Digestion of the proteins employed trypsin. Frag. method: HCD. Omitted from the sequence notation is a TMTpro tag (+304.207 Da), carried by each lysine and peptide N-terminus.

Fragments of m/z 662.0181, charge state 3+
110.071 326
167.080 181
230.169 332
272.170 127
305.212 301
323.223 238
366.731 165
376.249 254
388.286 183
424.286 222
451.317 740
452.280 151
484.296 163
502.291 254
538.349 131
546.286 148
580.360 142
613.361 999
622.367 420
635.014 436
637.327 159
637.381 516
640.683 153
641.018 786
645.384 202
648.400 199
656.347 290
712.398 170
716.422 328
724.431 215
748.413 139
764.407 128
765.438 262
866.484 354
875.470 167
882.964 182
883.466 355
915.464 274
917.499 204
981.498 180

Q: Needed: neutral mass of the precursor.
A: By the relation M = (m/z − 1.00728) × 3, M is 1983.032 Da.

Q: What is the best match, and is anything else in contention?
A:
#1 FM(+15.99)LPGDHTQGEK [high, 99%]

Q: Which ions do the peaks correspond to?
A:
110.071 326 imm H
167.080 181 ?
230.169 332 ?
272.170 127 ?
305.212 301 cleaved tag
323.223 238 ?
366.731 165 ?
376.249 254 ?
388.286 183 ?
424.286 222 a1
451.317 740 y1
452.280 151 b1
484.296 163 ?
502.291 254 ?
538.349 131 ?
546.286 148 ?
580.360 142 y2
613.361 999 ?
622.367 420 ?
635.014 436 ?
637.327 159 ?
637.381 516 y3
640.683 153 prec-CH4SO+++
641.018 786 ?
645.384 202 ?
648.400 199 b3-CH4SO
656.347 290 prec-NH3+++
712.398 170 b3
716.422 328 ?
724.431 215 ?
748.413 139 y4-NH3
764.407 128 ?
765.438 262 y4
866.484 354 ?
875.470 167 ?
882.964 182 ?
883.466 355 ?
915.464 274 ?
917.499 204 b6-CH4SO
981.498 180 b6

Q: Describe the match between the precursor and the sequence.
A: Theory gives m/z 662.0200; the error is then -2.8 ppm.

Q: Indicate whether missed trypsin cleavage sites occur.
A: None were missed.